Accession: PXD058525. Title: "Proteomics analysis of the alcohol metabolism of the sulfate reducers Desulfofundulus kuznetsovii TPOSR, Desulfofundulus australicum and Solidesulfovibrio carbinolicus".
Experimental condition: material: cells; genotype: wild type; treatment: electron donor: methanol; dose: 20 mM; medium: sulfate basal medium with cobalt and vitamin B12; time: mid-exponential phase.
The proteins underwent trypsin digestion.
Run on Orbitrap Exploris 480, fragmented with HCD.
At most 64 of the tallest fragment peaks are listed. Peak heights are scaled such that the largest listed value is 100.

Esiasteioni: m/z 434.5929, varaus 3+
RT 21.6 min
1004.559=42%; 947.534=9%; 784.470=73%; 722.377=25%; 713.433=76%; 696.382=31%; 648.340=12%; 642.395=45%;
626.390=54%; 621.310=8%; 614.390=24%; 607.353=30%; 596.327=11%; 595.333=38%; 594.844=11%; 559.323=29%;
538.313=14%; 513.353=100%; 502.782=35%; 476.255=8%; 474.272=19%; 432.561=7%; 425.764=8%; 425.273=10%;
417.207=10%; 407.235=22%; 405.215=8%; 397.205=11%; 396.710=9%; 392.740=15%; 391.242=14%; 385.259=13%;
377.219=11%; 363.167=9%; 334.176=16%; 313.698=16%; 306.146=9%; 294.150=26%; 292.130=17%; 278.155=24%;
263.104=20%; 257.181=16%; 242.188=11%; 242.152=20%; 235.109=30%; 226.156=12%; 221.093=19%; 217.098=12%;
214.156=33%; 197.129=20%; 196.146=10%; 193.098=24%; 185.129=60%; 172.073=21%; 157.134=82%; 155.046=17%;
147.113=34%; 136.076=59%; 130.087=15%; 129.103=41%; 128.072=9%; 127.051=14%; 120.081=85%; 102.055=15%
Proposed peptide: LALGYAAEPIRK (prob. 0.99)
PTMs: none | Formula: C60H100N16O16 | Error: +5.0 ppm | Bonds covered: 9 of 11 | From protein: Enoyl-[acyl-carrier-protein] reductase [NADH] (C3Y92_12170, A0A4P6HMS4) | Neutral mass: 1300.757 Da | Order taken from the database: P9-R11
Peak identities:
mz,ion
102.06,imm(E)
129.10,y1-H2O
130.09,y1-NH3
136.08,imm(Y)
147.11,y1
157.13,a2
185.13,b2
193.10,int(GY-CO)
221.09,int(GY)
235.11,int(YA)
242.15,int(ALG)
257.18,y4^2
292.13,int(GYA)
306.15,int(YAA)
334.18,int(LGY)
363.17,int(GYAA)
392.74,y7^2
405.22,int(ALGY)
474.27,y8^2
502.78,y9^2
513.35,y4
559.32,y10^2
594.84,y11^2
642.40,y5
713.43,y6
784.47,y7
947.53,y8
1004.56,y9